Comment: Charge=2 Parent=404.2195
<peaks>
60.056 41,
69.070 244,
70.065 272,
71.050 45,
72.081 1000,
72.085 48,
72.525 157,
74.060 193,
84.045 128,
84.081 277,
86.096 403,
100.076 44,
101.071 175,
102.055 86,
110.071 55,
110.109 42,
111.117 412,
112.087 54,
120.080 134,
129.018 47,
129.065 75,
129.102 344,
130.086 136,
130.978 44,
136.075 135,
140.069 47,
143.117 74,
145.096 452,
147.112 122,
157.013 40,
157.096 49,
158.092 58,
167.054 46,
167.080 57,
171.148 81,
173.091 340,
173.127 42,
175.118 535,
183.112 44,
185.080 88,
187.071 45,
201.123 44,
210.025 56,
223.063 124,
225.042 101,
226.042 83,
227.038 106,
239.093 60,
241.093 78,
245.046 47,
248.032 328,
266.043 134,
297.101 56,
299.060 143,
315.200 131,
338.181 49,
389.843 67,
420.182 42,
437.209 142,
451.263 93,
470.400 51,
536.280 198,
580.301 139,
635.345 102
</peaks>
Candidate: AGVEIYR (high, 95%)
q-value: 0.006; Protein's organism: Nitrospira moscoviensis; Precursor neutral mass: 806.424 Da; Order not shown by the fragments: A1-G2
Peak annotations:
72.08 V immonium
84.05 E-H2O immonium
86.10 L/I immonium
101.07 a2
102.06 E immonium
112.09 R-NH3 immonium
129.07 b2
136.08 Y immonium
158.09 y1-NH3
175.12 y1
338.18 y2
451.26 y3
580.30 y4

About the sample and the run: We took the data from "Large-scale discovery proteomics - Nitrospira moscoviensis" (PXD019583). The sample under study is from Nitrospira moscoviensis. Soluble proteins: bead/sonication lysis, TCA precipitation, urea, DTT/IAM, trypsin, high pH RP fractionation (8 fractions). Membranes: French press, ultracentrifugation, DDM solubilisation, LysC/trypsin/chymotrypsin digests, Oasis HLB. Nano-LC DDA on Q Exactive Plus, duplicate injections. Experimental condition: run type: fraction series; strain: M-1; genome: NZ_CP011801.1; material: cells; medium: NOB mineral salts medium with nitrite; setting: membrane bioreactor, steady state; extract: soluble protein fraction, high pH reversed-phase fractionated; fraction: high pH fraction 2. The digesting enzyme was trypsin.